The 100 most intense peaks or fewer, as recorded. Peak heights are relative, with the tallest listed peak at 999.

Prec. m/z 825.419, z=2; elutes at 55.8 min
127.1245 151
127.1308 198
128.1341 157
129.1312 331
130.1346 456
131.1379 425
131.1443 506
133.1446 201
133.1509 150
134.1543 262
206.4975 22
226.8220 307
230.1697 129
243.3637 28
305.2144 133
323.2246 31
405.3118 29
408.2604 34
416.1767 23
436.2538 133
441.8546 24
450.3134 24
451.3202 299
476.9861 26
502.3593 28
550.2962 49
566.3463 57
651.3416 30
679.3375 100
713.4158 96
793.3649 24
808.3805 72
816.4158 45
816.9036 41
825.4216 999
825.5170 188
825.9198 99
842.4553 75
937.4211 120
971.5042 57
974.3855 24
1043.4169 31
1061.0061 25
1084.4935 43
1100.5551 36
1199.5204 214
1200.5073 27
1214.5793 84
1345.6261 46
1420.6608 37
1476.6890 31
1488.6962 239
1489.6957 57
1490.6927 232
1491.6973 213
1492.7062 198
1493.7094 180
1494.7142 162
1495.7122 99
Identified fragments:
ion	m/z
y1	451.3202
y2	566.3463
y3	713.4158
y4	842.4553
y5	971.5042
y7	1214.5793
b1	436.2538
b2	550.2962
b3	679.3375
b4	808.3805
b5	937.4211
b6	1084.4935
b7	1199.5204
a1	408.2604
a3	651.3416
precursor-H2O++	816.4158
precursor-NH3++	816.9036
precursor++	825.4216
whole tag	305.2144
tag reporter	127.1245
tag reporter	127.1308
tag reporter	128.1341
tag reporter	129.1312
tag reporter	130.1346
tag reporter	131.1379
tag reporter	131.1443
tag reporter	133.1446
tag reporter	133.1509
tag reporter	134.1543
precursor++ isotope	825.9198
Call: (tmtpro)-MNEEEFDK(tmtpro)
Conf.: 99%
Also possible: none found
Modified residues: a TMTpro tag on the N-terminus and a TMTpro tag on K8
Monoisotopic mass: 1648.8264 Da
Intensity explained: 69%
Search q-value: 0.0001
From protein: Uncharacterized protein (Bd0746, Q6MPU5)
Protein positions: 103-110

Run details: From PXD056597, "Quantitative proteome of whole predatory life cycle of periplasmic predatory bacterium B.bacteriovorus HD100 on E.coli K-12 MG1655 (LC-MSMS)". Sample species: Bdellovibrio bacteriovorus HD100. Protein digestion was performed with trypsin. Analysis was carried out on Orbitrap Fusion Lumos.